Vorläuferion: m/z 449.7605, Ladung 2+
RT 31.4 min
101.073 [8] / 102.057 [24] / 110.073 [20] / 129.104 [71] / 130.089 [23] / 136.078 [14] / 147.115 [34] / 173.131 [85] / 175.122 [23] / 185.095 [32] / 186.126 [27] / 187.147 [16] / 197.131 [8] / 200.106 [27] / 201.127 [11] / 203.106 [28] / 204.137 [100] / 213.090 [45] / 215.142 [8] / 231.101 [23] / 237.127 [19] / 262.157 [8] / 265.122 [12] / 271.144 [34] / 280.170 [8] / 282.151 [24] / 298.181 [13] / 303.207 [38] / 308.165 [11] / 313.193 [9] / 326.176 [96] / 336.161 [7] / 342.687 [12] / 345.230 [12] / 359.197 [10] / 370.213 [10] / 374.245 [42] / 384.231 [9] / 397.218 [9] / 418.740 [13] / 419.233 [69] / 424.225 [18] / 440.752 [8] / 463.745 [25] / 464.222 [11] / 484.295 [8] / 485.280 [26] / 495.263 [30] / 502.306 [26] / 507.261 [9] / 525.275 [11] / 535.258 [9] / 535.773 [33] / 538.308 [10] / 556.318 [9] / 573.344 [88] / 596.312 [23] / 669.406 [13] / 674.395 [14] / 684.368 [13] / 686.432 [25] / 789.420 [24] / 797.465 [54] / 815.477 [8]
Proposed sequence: TIFGIGYK
Probability correct: 45%
Alternative assignments: TIFNYLK [40%]
Peak annotations under the best match: y1-H2O (129.104) | y1-NH3 (130.089) | Y immonium (136.078) | y1 (147.115) | a2 (187.147) | b2-H2O (197.131) | b2 (215.142) | y6 2+ (342.687) | b4 (419.233) | prec-H2O 2+ (440.752) | y6 (684.368) | y7 (797.465)

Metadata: The sample was digested using trypsin. How were the spectra acquired? On Q Exactive HF-X, using HCD.